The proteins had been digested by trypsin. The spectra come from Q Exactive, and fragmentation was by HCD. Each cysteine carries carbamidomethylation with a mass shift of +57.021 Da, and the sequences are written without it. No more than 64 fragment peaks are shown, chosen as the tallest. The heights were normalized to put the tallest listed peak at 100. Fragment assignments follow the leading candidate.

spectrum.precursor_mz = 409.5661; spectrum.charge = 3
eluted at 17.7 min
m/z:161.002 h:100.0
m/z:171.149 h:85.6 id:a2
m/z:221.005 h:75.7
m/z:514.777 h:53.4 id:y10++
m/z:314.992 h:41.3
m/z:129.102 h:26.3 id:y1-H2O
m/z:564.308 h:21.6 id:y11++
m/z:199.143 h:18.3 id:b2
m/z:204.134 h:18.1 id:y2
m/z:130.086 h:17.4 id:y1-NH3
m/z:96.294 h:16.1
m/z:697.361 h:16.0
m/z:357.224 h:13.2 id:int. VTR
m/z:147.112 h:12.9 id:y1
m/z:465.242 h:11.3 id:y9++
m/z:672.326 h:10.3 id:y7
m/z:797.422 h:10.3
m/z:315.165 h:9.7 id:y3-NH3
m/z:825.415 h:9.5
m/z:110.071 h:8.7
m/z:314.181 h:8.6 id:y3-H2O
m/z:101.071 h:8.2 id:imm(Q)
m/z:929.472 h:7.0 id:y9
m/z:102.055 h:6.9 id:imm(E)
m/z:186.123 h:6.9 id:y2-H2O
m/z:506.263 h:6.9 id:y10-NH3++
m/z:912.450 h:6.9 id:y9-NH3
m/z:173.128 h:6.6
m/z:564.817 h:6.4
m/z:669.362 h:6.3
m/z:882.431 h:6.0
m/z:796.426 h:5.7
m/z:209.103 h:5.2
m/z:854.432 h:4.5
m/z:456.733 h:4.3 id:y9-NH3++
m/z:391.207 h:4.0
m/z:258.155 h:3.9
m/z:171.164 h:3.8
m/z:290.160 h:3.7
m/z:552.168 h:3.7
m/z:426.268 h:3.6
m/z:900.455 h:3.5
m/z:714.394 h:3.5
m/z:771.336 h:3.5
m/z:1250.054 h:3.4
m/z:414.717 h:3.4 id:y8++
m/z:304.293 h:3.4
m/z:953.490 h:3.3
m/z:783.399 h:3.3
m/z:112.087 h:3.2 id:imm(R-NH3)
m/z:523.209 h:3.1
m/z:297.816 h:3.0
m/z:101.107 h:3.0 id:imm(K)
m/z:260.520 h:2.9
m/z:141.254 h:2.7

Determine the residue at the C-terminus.
Lysine, K.

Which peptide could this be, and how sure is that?
VVVTRPGGEQGK, 99%

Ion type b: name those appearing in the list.
b2.

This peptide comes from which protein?
Lipopolysaccharide export system protein LptA (lptA, P0ADV3), residues 72 to 83.